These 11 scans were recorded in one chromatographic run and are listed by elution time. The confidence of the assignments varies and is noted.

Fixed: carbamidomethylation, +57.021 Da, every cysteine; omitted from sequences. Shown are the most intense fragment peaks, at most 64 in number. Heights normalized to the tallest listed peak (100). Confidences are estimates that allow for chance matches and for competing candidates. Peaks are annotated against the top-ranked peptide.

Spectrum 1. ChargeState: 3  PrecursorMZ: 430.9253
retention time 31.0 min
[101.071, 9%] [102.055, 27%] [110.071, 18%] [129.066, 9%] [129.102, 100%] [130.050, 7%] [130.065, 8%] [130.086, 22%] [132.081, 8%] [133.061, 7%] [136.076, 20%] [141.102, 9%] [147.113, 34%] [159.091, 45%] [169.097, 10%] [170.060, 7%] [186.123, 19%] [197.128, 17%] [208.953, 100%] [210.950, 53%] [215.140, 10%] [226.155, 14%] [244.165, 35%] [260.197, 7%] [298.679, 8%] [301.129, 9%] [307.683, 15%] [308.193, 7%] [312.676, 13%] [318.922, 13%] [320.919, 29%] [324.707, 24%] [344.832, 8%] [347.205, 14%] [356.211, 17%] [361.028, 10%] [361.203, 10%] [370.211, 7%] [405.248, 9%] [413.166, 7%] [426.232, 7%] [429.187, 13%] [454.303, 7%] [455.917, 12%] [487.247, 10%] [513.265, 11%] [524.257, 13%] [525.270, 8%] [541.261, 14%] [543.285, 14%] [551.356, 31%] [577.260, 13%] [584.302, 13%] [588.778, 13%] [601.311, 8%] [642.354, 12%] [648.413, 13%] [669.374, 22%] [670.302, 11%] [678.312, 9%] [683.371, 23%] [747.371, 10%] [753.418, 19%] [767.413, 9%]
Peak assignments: y1-H2O = 129.102, y2 = 244.165, y1 = 147.113, y5 = 551.356, a1 = 102.055, y6++ = 324.707, y1-NH3 = 130.086, y2-H2O = 226.155, b4 = 543.285, b5-H2O++ = 312.676, y6 = 648.413, b5 = 642.354, b6-H2O++ = 361.203, internal PPPI = 405.248, y4 = 454.303, b6++ = 370.211
Likeliest peptide: EERKVPPPIPK at M+1, probability 0.99
Modified residues: none; Molecular formula: C59H100N16O16; Matched intensity: 33%; Cleavages seen: 6 of 10; Precursor neutral mass: 1289.754 Da (M+1 peak); Order taken from the database: E1-K4, P8-I9

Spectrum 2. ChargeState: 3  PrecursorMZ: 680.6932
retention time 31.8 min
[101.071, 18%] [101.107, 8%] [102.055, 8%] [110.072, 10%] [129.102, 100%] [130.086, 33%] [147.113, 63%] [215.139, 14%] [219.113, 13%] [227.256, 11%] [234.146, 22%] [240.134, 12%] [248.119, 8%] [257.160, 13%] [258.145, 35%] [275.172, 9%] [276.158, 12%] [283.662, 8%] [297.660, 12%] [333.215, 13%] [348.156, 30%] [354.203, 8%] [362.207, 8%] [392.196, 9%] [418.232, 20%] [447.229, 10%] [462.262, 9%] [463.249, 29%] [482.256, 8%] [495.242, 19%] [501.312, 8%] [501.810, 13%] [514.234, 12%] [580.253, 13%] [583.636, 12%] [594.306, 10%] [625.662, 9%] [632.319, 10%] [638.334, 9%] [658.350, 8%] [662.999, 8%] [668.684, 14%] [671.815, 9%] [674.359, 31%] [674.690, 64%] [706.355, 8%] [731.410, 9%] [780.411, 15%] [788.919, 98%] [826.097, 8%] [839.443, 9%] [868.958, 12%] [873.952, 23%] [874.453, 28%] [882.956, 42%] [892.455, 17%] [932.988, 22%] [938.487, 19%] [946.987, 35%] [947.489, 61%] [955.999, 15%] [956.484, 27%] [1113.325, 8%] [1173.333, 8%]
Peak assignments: y1-H2O = 129.102, b13++ = 788.919, parent-NH3+++ = 674.690, y1 = 147.113, b16++ 13C = 947.489, b15++ = 882.956, b16++ = 946.987, y2-NH3 = 258.145, y1-NH3 = 130.086, parent-H2O+++ = 674.359, y4 = 463.249, b15-NH3++ = 874.453, b15-H2O++ = 873.952, b7++ = 418.232, b4 = 495.242, b16-NH3++ = 938.487, immonium Q = 101.071, b13-NH3++ = 780.411, y2-H2O = 257.160, b5++ = 297.660, b5 = 594.306, immonium H = 110.072, y2 = 275.172, b14++ = 839.443, b12++ = 731.410, b6++ = 354.203, y3 = 362.207, immonium K = 101.107, b8++ = 482.256
Likeliest peptide: NRSHVLQQTQRLDTSQK at M+1, probability 0.99
Modified residues: none; Molecular formula: C83H143N31O29; Matched intensity: 66%; Cleavages seen: 10 of 16; Precursor neutral mass: 2039.058 Da (M+1 peak); Order taken from the database: N1-H4, T9-L12

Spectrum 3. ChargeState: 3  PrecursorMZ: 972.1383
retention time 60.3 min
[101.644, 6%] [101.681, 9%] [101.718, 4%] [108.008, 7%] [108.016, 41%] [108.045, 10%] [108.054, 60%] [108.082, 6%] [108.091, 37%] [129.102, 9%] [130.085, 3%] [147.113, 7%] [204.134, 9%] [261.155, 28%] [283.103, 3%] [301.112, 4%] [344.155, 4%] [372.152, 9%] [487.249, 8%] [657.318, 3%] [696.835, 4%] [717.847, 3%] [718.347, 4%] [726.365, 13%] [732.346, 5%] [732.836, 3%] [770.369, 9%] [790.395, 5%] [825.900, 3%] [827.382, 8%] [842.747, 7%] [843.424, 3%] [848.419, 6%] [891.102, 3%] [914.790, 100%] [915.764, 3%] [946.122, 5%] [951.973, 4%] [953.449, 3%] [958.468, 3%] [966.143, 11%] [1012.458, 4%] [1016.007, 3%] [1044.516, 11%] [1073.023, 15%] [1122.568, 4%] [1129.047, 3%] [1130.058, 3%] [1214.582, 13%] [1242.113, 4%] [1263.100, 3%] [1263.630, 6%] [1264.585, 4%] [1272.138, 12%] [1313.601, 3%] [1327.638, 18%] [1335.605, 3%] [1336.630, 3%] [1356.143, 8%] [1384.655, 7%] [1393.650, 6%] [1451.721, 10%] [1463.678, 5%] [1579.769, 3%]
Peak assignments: y31+++ = 914.790, y3 = 261.155, b30++ = 1327.638, b25++ = 1073.023, y16++ = 726.365, b28++ = 1214.582, y28++ = 1272.138, parent-H2O+++ = 966.143, b24++ = 1044.516, y16 = 1451.721, y1-H2O = 129.102, y8 = 770.369, b5 = 372.152, y2 = 204.134, b31++ = 1356.143, y5 = 487.249, y9 = 827.382, y1 = 147.113, b32++ = 1384.655, y14-H2O = 1263.630, b17 = 1463.678, b17++ = 732.346, y18++ = 790.395, a5 = 344.155, y12 = 1012.458, y16-NH3++ 13C = 718.347, b4 = 301.112, b21++ = 951.973, b16++ = 696.835, b14 = 1264.585, y25++ = 1122.568, y7 = 657.318, y16-NH3++ = 717.847, y1-NH3 = 130.085, y19++ = 825.900, y18 = 1579.769, y23++ = 1016.007, y22-H2O++ = 958.468, b15 = 1335.605, b4-H2O = 283.103, b29++ = 1263.100
Likeliest peptide: GDAGAP(ox)GERGPP(ox)GLAGAP(ox)GLRGGAGP(ox)P(ox)GPEGGK, probability 0.65 or anything else, probability 0.35
Precursor neutral mass: 2913.393 Da

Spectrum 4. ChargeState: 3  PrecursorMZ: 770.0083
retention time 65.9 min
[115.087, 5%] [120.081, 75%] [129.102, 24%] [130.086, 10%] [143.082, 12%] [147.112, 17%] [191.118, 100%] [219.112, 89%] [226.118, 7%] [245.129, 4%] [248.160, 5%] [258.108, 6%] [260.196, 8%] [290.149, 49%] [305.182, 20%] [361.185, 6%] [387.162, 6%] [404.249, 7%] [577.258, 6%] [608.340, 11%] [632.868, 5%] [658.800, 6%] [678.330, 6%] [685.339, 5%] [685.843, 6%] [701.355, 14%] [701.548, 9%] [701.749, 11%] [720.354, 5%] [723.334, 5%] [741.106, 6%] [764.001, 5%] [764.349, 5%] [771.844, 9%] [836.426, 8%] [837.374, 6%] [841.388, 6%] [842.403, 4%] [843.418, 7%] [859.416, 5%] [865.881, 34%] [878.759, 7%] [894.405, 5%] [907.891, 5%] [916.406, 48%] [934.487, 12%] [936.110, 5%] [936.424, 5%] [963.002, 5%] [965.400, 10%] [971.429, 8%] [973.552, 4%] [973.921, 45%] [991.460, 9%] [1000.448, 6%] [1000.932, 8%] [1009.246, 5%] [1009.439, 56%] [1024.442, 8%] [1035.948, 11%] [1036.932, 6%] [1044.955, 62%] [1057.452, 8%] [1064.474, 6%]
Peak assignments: a2 = 191.118, b2 = 219.112, immonium F = 120.081, y19++ = 1044.955, y18++ = 1009.439, b3 = 290.149, y16++ = 916.406, y17++ = 973.921, y15++ = 865.881, y1-H2O = 129.102, y3 = 305.182, y1 = 147.112, internal AA = 143.082, y19-H2O++ = 1035.948, y17-NH3++ = 965.400, y1-NH3 = 130.086, y13++ = 771.844, y9 = 1057.452, y18-NH3++ = 1000.932, y4 = 404.249, y14++ = 837.374, y7 = 841.388, internal AAD = 258.108, y6 = 678.330, b6 = 577.258, b4 = 361.185, y16-NH3++ = 907.891, parent-NH3+++ = 764.001, y2 = 248.160, internal AA-CO = 115.087
Likeliest peptide: AFAADTGMNRSQSEYCNVGTK at M+1, probability 0.99
Modified residues: only the fixed ones; Molecular formula: C94H147N29O35S2; Matched intensity: 77%; Cleavages seen: 14 of 20; Precursor neutral mass: 2307.003 Da (M+1 peak); Order taken from the database: A1-F2, N9-Q12, S13-E14, C16-N17

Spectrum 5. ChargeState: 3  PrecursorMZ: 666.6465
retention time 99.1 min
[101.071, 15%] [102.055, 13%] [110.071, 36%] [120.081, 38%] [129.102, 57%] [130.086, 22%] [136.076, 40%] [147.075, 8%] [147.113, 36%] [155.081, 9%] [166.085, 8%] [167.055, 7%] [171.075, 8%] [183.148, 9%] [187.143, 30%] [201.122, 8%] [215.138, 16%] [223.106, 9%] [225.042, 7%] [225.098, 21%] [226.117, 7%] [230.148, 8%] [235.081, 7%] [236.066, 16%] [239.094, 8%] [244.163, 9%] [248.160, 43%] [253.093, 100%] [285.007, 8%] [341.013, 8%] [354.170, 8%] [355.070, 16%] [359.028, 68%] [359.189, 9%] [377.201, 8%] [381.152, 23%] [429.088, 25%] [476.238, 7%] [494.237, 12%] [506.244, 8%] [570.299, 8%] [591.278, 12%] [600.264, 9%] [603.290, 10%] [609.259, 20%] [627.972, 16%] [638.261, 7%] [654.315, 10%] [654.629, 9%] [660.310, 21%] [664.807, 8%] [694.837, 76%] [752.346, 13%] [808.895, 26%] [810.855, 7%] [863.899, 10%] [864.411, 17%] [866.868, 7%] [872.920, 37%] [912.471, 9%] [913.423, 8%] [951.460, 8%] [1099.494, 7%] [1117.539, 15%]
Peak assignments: b2 = 253.093, y11++ = 694.837, y1-H2O = 129.102, y2 = 248.160, immonium Y = 136.076, immonium F = 120.081, y14++ = 872.920, immonium H = 110.071, y1 = 147.113, y13++ = 808.895, b3 = 381.152, y1-NH3 = 130.086, parent-H2O+++ = 660.310, a2 = 225.098, b5 = 609.259, y14-NH3++ = 864.411, y15+++ = 627.972, immonium Q = 101.071, immonium E = 102.055, y12++ = 752.346, b10++ = 591.278, b4 = 494.237, y3-H2O = 359.189, y3 = 377.201, y2-H2O = 230.148, b11++ = 664.807, y4 = 506.244, b13++ = 810.855, b2-H2O = 235.081, b14-NH3++ = 866.868
Likeliest peptide: DHQLDTRVSEFYEETK at M+1, probability 0.99
Modified residues: none; Molecular formula: C86H129N23O32; Matched intensity: 65%; Cleavages seen: 11 of 15; Precursor neutral mass: 1996.918 Da (M+1 peak); Order taken from the database: T6-E10

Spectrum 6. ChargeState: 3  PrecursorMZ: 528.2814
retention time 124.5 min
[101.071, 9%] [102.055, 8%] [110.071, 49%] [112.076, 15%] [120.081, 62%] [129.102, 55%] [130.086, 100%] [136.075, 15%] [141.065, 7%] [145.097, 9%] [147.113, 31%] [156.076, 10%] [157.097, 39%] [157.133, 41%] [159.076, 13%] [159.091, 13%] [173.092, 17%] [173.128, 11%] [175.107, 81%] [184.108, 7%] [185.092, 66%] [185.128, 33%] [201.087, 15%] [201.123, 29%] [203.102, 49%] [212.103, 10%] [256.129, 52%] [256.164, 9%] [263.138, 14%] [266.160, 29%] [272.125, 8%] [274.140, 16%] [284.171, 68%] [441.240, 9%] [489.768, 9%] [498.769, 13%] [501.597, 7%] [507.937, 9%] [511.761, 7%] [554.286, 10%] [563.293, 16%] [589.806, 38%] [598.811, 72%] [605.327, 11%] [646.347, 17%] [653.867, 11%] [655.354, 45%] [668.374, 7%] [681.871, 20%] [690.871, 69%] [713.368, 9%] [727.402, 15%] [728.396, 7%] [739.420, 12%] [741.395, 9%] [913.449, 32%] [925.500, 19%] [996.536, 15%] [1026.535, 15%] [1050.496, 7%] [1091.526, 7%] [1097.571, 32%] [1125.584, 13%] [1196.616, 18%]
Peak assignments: y1-NH3 = 130.086, a2 = 175.107, y10++ = 598.811, y12++ = 690.871, y2 = 284.171, b2-H2O = 185.092, y1-H2O = 129.102, b3-H2O = 256.129, immonium H = 110.071, b2 = 203.102, y11++ = 655.354, internal AI-CO = 157.133, y10-H2O++ = 589.806, internal AI = 185.128, y1 = 147.113, y2-H2O = 266.160, y12-H2O++ = 681.871, y7 = 925.500, y10 = 1196.616, internal TA = 173.092, y11-H2O++ = 646.347, y9++ = 563.293, b3 = 274.140, internal AE = 201.087, y8 = 996.536, y8++ = 498.769, immonium W = 159.091, y9 = 1125.584, y6 = 739.420, y9-H2O++ = 554.286, y8-H2O++ = 489.768, internal TA-CO = 145.097, y13++ = 741.395, internal AIA = 256.164, immonium E = 102.055, internal AEA = 272.125
Likeliest peptide: TTAIAEAWARLDHK, probability 0.99
Modified residues: none; Molecular formula: C70H111N21O21; Mass error: -2.5 ppm; Matched intensity: 73%; Cleavages seen: 10 of 13; Precursor neutral mass: 1581.822 Da; Order taken from the database: A9-D12

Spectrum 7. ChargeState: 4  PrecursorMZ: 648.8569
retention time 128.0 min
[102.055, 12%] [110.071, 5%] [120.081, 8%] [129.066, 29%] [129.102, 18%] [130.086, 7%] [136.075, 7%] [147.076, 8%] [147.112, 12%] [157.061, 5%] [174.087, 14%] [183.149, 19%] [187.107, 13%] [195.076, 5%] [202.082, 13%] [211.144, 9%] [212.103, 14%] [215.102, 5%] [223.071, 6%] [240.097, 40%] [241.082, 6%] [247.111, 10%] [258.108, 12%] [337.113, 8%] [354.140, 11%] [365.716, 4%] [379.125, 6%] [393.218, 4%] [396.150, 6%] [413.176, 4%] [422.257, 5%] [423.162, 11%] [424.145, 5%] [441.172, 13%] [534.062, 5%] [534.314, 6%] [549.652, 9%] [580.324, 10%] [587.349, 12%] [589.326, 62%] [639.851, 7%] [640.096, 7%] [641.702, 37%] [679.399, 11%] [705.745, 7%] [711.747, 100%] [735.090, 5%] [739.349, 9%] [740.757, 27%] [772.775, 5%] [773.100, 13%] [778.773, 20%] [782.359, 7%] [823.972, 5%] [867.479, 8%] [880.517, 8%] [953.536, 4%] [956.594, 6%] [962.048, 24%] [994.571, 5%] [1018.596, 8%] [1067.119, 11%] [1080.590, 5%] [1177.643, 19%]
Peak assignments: y20+++ = 711.747, y12++ = 589.326, b2-H2O = 240.097, y18+++ = 641.702, y21+++ = 740.757, y18++ = 962.048, y22+++ = 778.773, internal PI-CO = 183.149, y12 = 1177.643, y1-H2O = 129.102, internal NS-CO = 174.087, internal PGG = 212.103, b4-H2O = 441.172, internal NS = 202.082, a1 = 102.055, y17+++ = 587.349, y1 = 147.112, b2 = 258.108, b3-H2O = 354.140, y20++ = 1067.119, y19+++ = 679.399, y12-H2O++ = 580.324, y16+++ = 549.652, internal PI = 211.144, y8 = 867.479, y17++ = 880.517, y19++ = 1018.596, y1-NH3 = 130.086, immonium Y = 136.075, b2-NH3 = 241.082, immonium H = 110.071, y11 = 1080.590, y16++ = 823.972, y12+++ = 393.218, y18-NH3++ = 953.536
Likeliest peptide: EQNSPIYISRIIPGGVAERHGGLK at M+1, probability 0.85 or EQNSPIYISRIIPGGIADRHGGLK at M+1, probability 0.05
More than one peptide fits the precursor and some of the fragments.
Modified residues: none; Molecular formula: C114H187N35O34; Matched intensity: 73%; Cleavages seen: 11 of 23; Precursor neutral mass: 2591.398 Da (M+1 peak); Order taken from the database: E1-Q2, S9-I12, G14-V16, A17-L23

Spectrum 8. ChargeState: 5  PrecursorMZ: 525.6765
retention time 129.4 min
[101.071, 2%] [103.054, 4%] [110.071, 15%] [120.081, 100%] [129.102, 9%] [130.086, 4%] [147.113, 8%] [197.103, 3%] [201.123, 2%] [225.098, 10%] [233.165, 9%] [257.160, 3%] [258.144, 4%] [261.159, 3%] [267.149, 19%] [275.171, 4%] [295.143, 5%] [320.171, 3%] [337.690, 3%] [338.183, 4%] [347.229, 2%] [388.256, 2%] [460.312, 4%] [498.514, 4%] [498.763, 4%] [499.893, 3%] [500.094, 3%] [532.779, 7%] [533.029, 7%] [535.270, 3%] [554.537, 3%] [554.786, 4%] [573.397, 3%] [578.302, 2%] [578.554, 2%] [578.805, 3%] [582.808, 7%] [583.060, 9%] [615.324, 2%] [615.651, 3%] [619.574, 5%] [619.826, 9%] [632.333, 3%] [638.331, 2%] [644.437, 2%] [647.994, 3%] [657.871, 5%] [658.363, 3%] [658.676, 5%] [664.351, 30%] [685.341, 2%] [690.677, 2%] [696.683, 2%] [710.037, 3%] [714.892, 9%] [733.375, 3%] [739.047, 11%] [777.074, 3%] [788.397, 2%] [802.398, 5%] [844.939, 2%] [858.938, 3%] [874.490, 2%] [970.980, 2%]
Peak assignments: immonium F = 120.081, y17+++ = 664.351, a2 = 267.149, immonium H = 110.071, y19+++ = 739.047, internal SH = 225.098, internal FL-CO = 233.165, y1-H2O = 129.102, y1 = 147.113, b2 = 295.143, y2-NH3 = 258.144, y1-NH3 = 130.086, internal LSH = 338.183, y2 = 275.171, internal YR = 320.171, y18+++ = 710.037, y2-H2O = 257.160, internal FL = 261.159, internal SH-CO = 197.103, y3 = 388.256, immonium Q = 101.071, internal LS = 201.123
Likeliest peptide: FFLSHPAYRHIADRMGTPHLQK at M+2, probability 0.90
Modified residues: none; Molecular formula: C120H180N36O29S; Matched intensity: 62%; Cleavages seen: 7 of 21; Precursor neutral mass: 2623.346 Da (M+2 peak); Order taken from the database: P6-H19

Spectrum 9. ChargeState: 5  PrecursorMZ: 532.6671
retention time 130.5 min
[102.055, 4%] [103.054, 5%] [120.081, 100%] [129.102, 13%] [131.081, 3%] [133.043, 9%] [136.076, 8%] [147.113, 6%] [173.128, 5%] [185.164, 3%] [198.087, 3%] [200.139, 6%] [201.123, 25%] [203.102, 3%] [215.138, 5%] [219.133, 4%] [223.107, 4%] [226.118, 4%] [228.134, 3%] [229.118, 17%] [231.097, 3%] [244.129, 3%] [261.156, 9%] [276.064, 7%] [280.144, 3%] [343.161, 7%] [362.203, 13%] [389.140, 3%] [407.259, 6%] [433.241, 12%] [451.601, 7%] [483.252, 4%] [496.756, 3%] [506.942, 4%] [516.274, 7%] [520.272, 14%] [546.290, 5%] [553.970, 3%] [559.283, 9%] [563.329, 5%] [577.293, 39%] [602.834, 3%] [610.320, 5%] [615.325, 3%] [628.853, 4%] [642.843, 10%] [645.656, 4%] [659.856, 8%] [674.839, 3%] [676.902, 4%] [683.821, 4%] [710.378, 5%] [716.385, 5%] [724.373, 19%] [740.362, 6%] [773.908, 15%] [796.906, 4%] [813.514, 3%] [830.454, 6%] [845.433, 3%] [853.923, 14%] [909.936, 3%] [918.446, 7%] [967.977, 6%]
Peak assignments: immonium F = 120.081, y6 = 577.293, a2 = 201.123, b2 = 229.118, b13++ = 773.908, y5 = 520.272, y3 = 362.203, y1-H2O = 129.102, y4 = 433.241, b11++ = 642.843, y6-H2O = 559.283, immonium C(cam) = 133.043, y2 = 261.156, immonium Y = 136.076, b3 = 343.161, b13+++ = 516.274, internal CD = 276.064, internal NI-CO = 200.139, b16++ = 967.977, y1 = 147.113, b14++ = 830.454, immonium E = 102.055, b16+++ = 645.656, b12+++ = 483.252, internal NI = 228.134, y6-H2O++ = 280.144, y2++ = 131.081, y2-NH3 = 244.129, b14+++ = 553.970
Likeliest peptide: VENILLHDRGHYVLCDFGSATNK at M+1, probability 0.99
Modified residues: only the fixed ones; Molecular formula: C116H180N34O36S; Matched intensity: 68%; Cleavages seen: 13 of 22; Precursor neutral mass: 2658.299 Da (M+1 peak); Order taken from the database: V1-E2, I4-H11, C15-D16

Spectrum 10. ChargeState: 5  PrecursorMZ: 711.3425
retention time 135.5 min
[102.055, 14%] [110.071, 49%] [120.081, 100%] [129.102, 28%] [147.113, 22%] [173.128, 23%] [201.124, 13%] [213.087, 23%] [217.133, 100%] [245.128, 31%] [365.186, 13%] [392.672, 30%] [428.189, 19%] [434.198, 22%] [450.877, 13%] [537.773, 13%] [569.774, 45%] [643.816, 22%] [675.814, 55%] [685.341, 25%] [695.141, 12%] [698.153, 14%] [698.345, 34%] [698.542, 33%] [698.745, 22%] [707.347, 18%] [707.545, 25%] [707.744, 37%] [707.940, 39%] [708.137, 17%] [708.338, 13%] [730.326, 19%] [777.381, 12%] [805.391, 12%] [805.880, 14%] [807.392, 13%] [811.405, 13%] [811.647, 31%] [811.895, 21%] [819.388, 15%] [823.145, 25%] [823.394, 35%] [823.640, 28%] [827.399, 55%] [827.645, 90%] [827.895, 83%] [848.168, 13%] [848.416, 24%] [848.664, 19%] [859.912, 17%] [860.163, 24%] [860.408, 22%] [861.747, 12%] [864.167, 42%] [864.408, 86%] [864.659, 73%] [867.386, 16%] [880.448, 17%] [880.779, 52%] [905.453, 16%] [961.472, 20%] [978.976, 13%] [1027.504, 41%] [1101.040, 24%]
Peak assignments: a2 = 217.133, immonium F = 120.081, y12++ = 675.814, immonium H = 110.071, y10++ = 569.774, b18++ = 1027.504, parent-H2O^5 13C3 = 707.940, parent-H2O^5 13C2 = 707.744, b2 = 245.128, b7++ = 392.672, y1-H2O = 129.102, parent-H2O^5 13C = 707.545, b18+++ = 685.341, b19++ = 1101.040, y12-CH4SO++ = 643.816, y1 = 147.113, y7++ = 434.198, b8++ = 428.189, y6 = 730.326, parent-H2O^5 = 707.347, y7 = 867.386, immonium E = 102.055, y3 = 365.186, y10-CH4SO++ = 537.773, y2-NH3 = 201.124, y12+++ = 450.877, y22+++ = 861.747
Likeliest peptide: PFSNSHNALKLRFPAEDEFPDLSAHNNHM(ox)AK at M+2, probability 0.90
Modified residues: oxidation on M29; Molecular formula: C156H232N46O48S; Matched intensity: 44%; Cleavages seen: 11 of 30; Precursor neutral mass: 3551.676 Da (M+2 peak); Order taken from the database: P1-F2, S3-N7, K10-E18, P20-D21, L22-A24, N26-H28, M29-A30

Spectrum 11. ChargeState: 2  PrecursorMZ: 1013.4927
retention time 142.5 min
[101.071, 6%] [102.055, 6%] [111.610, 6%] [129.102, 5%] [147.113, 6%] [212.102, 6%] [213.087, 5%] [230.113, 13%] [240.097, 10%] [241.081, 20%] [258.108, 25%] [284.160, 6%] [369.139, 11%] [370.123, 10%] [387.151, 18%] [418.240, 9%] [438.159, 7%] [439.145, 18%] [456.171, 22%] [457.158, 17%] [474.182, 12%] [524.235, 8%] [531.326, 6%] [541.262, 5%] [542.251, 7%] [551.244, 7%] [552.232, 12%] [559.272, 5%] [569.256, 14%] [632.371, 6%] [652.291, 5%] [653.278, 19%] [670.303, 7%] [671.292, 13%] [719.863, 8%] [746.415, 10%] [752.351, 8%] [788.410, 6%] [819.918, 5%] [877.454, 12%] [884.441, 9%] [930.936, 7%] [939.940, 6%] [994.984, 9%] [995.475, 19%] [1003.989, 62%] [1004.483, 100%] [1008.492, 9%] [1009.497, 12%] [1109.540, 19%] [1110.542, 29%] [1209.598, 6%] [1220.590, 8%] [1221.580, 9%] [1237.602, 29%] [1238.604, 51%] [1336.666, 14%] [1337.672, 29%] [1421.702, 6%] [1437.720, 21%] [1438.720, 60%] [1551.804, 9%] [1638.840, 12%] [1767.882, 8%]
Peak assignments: y12 13C = 1438.720, y10 13C = 1238.604, y9 13C = 1110.542, y10 = 1237.602, y11 13C = 1337.672, b2 = 258.108, b4-H2O = 456.171, y12 = 1437.720, b2-NH3 = 241.081, y9 = 1109.540, b3 = 387.151, b4-NH3 = 457.158, b5-H2O = 569.256, y11 = 1336.666, b6-NH3 = 671.292, a2 = 230.113, y8 13C = 1009.497, y7 = 877.454, b4 = 474.182, b3-H2O = 369.139, y6 = 746.415, b2-H2O = 240.097, b3-NH3 = 370.123, y8 = 1008.492, y3 = 418.240, b6-H2O = 670.303, y5 = 632.371, y16-NH3++ = 939.940, immonium E = 102.055, y1 = 147.113, a1 = 101.071, y4 = 531.326, y1-H2O = 129.102
Likeliest peptide: QEESITVQTMMNTLRDK at M+2, probability 0.65 or QEESITVQ(deam)TMMNTLRDK at M+1, probability 0.35
A deamidated peptide is hard to tell from a heavier isotope of the unmodified one.
Precursor neutral mass: 2024.971 Da (M+2 peak)

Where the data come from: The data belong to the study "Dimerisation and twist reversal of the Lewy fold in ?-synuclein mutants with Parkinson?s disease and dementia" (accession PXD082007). Biological source: Homo sapiens. The sample: material: brain; extract: sarkosyl-insoluble fraction; method: label-free LC-MS/MS, Q Exactive Plus. The proteins were cleaved with trypsin. Peptide fragmentation: HCD.